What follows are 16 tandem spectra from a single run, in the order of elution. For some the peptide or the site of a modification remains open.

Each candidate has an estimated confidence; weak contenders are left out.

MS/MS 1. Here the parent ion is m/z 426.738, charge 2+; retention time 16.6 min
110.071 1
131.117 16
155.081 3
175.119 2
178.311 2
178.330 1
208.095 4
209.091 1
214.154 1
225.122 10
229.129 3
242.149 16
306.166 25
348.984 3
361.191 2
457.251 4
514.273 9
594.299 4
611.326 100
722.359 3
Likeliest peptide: LQPGPNAR (good, 85%)
Peak assignments:
155.081,int. PG
175.119,y1
214.154,a2
225.122,b2-NH3
229.129,y4++
242.149,b2
306.166,y6++
457.251,y4
514.273,y5
594.299,y6-NH3
611.326,y6
722.359,y7-NH3

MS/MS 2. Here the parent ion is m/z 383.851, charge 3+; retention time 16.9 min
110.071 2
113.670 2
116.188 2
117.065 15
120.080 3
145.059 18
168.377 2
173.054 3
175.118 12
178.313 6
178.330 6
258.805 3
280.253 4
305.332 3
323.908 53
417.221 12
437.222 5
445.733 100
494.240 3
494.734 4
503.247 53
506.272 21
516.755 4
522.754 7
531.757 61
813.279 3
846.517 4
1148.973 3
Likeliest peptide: SGDGGNRPSFR (good, 95%)
Peak assignments:
117.065,a2
120.080,imm(F)
145.059,b2
173.054,int. GD
175.118,y1
417.221,y7++
437.222,y8-NH3++
445.733,y8++
494.240,y9-H2O++
494.734,y9-NH3++
503.247,y9++
506.272,y4
522.754,y10-H2O++
531.757,y10++

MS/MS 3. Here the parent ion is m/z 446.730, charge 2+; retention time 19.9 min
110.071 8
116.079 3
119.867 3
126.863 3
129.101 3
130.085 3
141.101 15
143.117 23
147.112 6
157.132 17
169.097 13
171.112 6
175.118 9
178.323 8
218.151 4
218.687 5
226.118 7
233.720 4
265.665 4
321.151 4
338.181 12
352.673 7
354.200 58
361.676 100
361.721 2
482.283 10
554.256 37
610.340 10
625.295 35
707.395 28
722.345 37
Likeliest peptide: AVPASEYR (good, 85%)
Peak assignments:
141.101,int. PA-CO
143.117,a2
169.097,int. PA
171.112,b2
175.118,y1
321.151,y2-NH3
338.181,y2
352.673,y6-H2O++
361.676,y6++
554.256,y4
625.295,y5
722.345,y6

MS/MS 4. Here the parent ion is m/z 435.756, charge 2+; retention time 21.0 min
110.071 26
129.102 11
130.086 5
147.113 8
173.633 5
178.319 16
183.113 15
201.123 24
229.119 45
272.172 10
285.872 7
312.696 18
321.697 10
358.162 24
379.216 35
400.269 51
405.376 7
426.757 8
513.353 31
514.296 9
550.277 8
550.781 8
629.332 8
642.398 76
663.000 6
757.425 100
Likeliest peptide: LDELPRK (good, 90%)
Peak assignments:
129.102,y1-H2O
130.086,y1-NH3
147.113,y1
201.123,a2
229.119,b2
312.696,y5-H2O++
321.697,y5++
358.162,b3
379.216,y6++
400.269,y3
426.757,parent-H2O++
513.353,y4
642.398,y5
757.425,y6

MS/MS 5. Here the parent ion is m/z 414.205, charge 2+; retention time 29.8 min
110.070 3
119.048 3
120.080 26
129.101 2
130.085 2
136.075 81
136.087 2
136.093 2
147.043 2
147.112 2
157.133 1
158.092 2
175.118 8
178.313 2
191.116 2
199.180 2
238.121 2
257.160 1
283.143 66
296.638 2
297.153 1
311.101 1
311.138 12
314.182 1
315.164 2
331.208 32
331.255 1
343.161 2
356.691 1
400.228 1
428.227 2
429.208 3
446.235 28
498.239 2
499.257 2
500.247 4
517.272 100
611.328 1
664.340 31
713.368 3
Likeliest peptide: YFADGVR (good, 95%)
Peak assignments:
120.080,imm(F)
136.075,imm(Y)
158.092,y1-NH3
175.118,y1
257.160,y2-NH3
283.143,a2
311.138,b2
314.182,y3-NH3
331.208,y3
343.161,int. ADGV
428.227,y4-H2O
429.208,y4-NH3
446.235,y4
499.257,y5-H2O
500.247,y5-NH3
517.272,y5
664.340,y6

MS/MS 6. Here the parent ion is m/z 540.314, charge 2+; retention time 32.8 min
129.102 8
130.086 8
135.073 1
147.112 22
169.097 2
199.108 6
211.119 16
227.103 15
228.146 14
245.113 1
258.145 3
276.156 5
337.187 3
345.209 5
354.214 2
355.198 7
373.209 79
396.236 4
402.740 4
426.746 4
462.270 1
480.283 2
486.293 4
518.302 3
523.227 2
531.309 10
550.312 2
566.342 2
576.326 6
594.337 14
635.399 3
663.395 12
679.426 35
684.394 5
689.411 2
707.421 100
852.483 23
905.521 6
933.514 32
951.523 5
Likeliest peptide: unidentified

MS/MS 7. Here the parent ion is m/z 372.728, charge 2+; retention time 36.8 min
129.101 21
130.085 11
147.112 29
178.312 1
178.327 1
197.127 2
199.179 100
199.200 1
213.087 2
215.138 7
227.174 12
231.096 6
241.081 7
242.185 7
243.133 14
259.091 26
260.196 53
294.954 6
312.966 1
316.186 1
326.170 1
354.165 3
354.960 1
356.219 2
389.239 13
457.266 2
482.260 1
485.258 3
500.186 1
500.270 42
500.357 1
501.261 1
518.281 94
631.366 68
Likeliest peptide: unknown

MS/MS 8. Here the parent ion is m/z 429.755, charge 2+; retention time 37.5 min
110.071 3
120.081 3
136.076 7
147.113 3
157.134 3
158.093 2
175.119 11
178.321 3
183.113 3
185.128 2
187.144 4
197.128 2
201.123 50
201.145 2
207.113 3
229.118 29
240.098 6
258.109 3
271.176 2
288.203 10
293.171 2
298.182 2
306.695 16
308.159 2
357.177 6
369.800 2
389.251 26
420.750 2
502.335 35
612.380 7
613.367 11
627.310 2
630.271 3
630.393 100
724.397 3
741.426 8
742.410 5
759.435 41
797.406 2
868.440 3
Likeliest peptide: IDQIITR (speculative, 25%) / LDQLLTR (speculative, 25%)
Peak assignments, assuming the first:
158.093,y1-NH3
175.119,y1
201.123,a2
229.118,b2
306.695,y5-H2O++
357.177,b3
389.251,y3
420.750,parent-H2O++
502.335,y4
612.380,y5-H2O
613.367,y5-NH3
630.393,y5

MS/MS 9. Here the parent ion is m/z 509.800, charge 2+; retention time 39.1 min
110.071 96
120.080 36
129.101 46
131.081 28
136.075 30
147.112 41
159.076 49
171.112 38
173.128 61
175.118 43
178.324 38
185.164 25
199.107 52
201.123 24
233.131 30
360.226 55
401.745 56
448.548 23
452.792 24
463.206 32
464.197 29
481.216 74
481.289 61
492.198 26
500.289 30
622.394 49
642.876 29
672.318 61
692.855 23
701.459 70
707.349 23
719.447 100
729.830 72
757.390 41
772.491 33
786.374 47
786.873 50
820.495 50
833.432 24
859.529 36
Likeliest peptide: TPTPPPLAPK (fair, 75%)
Peak assignments:
129.101,y1-H2O
147.112,y1
171.112,a2
199.107,b2
360.226,y7++
401.745,y8-H2O++
622.394,y6
719.447,y7
820.495,y8

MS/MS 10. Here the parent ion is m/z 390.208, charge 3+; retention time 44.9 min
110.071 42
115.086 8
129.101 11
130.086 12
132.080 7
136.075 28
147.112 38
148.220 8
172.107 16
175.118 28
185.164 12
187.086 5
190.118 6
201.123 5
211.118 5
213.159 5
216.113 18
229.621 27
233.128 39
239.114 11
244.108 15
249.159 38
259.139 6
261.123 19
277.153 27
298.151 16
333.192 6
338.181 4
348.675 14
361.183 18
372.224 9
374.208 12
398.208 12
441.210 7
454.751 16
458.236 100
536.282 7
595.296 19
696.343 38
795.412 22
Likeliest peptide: unknown

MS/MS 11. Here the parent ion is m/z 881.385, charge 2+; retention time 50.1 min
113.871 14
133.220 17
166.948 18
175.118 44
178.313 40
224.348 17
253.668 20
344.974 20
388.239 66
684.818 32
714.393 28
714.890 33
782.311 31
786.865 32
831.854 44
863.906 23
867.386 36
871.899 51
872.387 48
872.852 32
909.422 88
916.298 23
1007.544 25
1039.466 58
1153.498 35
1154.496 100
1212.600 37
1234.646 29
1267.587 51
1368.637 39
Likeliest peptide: unidentified

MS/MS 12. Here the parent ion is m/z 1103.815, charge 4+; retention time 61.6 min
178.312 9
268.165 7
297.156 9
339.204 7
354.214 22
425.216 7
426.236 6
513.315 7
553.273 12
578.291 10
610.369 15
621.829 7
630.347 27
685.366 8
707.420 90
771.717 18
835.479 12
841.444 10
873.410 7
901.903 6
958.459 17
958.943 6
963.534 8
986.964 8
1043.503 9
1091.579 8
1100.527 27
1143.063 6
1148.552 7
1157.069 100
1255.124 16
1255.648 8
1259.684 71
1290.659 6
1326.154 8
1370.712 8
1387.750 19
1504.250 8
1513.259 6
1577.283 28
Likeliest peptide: no reliable match

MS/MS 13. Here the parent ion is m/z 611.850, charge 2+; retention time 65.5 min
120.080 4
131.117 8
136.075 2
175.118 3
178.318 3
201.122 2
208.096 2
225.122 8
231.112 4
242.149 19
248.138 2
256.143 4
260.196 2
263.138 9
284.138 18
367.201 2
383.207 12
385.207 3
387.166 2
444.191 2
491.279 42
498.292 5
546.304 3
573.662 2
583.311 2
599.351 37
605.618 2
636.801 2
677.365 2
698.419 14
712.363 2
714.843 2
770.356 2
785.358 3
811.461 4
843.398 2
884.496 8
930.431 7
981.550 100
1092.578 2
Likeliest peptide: IQPWVPVVER (good, 95%)
Peak assignments:
175.118,y1
225.122,b2-NH3
242.149,b2
256.143,int. PW-CO
284.138,int. PW
383.207,int. PWV
491.279,y8++
546.304,y9-H2O++
599.351,y5
698.419,y6
884.496,y7
981.550,y8
1092.578,y9-NH3

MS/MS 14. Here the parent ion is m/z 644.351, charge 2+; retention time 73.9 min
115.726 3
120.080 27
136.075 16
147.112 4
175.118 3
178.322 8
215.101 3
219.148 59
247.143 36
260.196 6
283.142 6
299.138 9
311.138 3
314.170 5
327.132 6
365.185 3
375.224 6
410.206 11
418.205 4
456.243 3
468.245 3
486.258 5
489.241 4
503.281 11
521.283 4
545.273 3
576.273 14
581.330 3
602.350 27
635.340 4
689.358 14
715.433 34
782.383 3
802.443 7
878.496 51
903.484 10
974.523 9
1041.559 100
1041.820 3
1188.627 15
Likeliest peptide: VFYYLVQDLK (firm, 99%)
Peak assignments:
120.080,imm(F)
136.075,imm(Y)
147.112,y1
219.148,a2
247.143,b2
260.196,y2
283.142,int. FY-CO
299.138,int. YY-CO
311.138,int. FY
327.132,int. YY
375.224,y3
410.206,b3
456.243,int. LVQD
486.258,y4-NH3
503.281,y4
521.283,y8++
602.350,y5
635.340,parent-H2O++
715.433,y6
878.496,y7
1041.559,y8
1188.627,y9

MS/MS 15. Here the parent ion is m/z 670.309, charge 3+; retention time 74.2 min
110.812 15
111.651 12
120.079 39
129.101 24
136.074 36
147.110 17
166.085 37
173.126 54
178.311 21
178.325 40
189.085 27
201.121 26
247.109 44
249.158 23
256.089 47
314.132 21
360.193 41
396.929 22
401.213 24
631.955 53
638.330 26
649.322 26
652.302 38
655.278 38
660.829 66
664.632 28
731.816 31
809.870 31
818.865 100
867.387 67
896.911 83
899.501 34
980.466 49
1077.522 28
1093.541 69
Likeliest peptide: none found

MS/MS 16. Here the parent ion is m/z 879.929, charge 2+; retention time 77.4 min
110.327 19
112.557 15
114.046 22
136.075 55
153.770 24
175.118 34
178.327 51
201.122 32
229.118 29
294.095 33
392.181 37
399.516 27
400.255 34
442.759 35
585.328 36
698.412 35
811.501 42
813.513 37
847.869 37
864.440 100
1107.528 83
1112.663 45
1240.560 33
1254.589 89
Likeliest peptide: EVYLFDQPYQGIMR (good, 90%)
Peak assignments:
136.075,imm(Y)
175.118,y1
201.122,a2
229.118,b2
392.181,b3
864.440,y7
1107.528,y9
1254.589,y10

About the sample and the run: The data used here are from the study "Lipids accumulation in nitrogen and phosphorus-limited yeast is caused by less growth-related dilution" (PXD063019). Species in the dataset: Yarrowia lipolytica and Rhodotorula toruloides. Recorded for this sample: strain: IFO0880; material: cells; method: label-free data-dependent acquisition, Orbitrap Fusion Lumos. Digestion protease: trypsin. Precursor fragmentation: HCD.